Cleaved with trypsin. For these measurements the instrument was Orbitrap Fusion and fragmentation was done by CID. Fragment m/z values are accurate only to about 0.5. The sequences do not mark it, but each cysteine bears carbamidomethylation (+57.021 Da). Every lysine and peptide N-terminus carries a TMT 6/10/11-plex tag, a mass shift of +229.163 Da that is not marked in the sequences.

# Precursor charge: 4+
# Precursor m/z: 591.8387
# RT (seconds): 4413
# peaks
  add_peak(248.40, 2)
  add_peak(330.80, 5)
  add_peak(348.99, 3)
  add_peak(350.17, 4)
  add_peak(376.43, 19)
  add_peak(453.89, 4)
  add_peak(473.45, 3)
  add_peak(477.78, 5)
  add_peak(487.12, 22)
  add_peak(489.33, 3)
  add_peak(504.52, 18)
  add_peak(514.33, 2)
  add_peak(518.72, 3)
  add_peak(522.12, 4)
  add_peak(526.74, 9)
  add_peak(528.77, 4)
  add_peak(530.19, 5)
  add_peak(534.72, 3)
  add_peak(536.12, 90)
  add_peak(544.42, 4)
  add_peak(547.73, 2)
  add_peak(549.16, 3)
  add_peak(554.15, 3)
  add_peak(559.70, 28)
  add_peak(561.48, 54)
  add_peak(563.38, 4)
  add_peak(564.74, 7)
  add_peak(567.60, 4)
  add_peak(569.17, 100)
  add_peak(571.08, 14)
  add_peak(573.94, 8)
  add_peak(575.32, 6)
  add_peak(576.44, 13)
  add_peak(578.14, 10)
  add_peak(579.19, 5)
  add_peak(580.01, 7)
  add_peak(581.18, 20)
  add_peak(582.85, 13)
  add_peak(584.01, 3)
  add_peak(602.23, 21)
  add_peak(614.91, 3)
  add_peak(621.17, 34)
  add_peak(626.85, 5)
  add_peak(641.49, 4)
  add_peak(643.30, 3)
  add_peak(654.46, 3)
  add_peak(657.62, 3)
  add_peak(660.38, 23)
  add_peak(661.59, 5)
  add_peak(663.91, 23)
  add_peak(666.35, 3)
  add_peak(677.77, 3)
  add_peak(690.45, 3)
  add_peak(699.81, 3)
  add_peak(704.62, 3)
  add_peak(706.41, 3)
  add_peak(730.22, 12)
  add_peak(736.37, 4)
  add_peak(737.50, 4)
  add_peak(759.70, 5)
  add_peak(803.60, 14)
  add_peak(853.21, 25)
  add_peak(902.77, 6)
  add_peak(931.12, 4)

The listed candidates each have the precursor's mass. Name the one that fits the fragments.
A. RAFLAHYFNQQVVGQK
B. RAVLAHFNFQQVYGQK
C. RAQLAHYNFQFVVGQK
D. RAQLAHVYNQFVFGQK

Answer C: RAQLAHYNFQFVVGQK.

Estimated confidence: 99%
Matched peaks: {"376.43": "y1", "504.52": "y2", "561.48": "y3", "660.38": "y4", "759.70": "y5", "803.60": "b11++", "853.21": "b12++", "569.17": "b12+++", "902.77": "b13++", "602.23": "b13+++", "621.17": "b14+++", "663.91": "b15+++", "730.22": "y10++ or b10++"}